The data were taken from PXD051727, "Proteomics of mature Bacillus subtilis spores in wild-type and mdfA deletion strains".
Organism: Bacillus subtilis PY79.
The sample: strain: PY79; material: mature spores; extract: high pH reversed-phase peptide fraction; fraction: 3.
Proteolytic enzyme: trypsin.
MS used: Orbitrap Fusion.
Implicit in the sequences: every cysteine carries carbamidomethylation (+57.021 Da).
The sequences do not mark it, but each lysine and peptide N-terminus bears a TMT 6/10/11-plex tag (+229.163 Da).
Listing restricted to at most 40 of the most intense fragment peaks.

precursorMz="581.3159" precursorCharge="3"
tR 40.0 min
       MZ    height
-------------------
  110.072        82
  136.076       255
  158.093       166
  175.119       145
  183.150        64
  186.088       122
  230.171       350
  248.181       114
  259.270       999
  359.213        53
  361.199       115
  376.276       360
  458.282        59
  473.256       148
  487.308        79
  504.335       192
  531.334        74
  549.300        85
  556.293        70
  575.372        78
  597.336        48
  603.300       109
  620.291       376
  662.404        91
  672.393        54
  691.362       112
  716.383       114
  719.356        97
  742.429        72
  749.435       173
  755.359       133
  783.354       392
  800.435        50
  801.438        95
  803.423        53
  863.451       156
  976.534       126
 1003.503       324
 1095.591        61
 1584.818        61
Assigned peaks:
376.276,y1+ +K
504.335,y2+ +Q
575.372,y3+ +A
662.404,y4+ +S
749.435,y5+ +S
473.256,b2+ +QD
620.291,b3+ +M(ox)
783.354,b4+ +Y
487.308,y2-NH3+
556.293,b3-CH4SO+
719.356,b4-CH4SO+
755.359,a4+
136.076,imm(Y)
230.171,intact tag
Potential peptides: {"QDM(ox)YPLSSAQK": 0.90}
Chemical formula: C70[13C]8H126N16[15N]2O24S
Protein: Surfactin synthase subunit 2 (srfAB, Q04747)
Position in protein: 2094-2104
Taxon: Bacillus subtilis
Measured neutral mass: 1740.926 Da